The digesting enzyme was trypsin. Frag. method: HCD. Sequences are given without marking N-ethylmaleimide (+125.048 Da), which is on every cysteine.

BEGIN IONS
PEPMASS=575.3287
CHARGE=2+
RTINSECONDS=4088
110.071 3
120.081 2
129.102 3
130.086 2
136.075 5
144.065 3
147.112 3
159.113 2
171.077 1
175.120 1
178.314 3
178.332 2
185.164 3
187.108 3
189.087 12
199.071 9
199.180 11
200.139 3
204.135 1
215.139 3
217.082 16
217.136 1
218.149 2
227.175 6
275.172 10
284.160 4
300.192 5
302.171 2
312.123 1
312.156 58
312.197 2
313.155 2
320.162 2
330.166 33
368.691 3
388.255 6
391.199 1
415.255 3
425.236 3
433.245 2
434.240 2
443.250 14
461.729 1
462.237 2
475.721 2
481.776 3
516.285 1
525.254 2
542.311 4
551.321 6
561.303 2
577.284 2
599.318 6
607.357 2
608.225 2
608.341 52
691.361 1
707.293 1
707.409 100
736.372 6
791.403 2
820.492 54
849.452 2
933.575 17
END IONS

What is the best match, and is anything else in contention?
DTLIVGYLGAK
Confidence in the match: 0.99
Other contenders: none in contention

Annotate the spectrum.
  147.11 y1
  218.15 y2
  275.17 y3
  388.26 y4
  551.32 y5
  608.34 y6
  707.41 y7
  820.49 y8
  933.58 y9
  217.08 b2
  330.17 b3
  443.25 b4
  129.10 y1-H2O
  130.09 y1-NH3
  200.14 y2-H2O
  199.07 b2-H2O
  312.16 b3-H2O
  425.24 b4-H2O
  189.09 a2
  302.17 a3
  415.26 a4
  199.18 internal LI-CO
  215.14 internal TL
  227.18 internal LI
  320.16 internal VGY
  391.20 internal GYLG
  433.25 internal IVGY
  136.08 imm Y

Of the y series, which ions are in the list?
y1, y2, y3, y4, y5, y6, y7, y8 and y9.

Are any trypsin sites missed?
It has none.

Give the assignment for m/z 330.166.
The peak at m/z 330.166 is b3: the first 3 residues (DTL), charge 1+.

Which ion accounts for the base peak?
m/z 707.409 is due to y7, that is, the last 7 residues (VGYLGAK), charge 1+.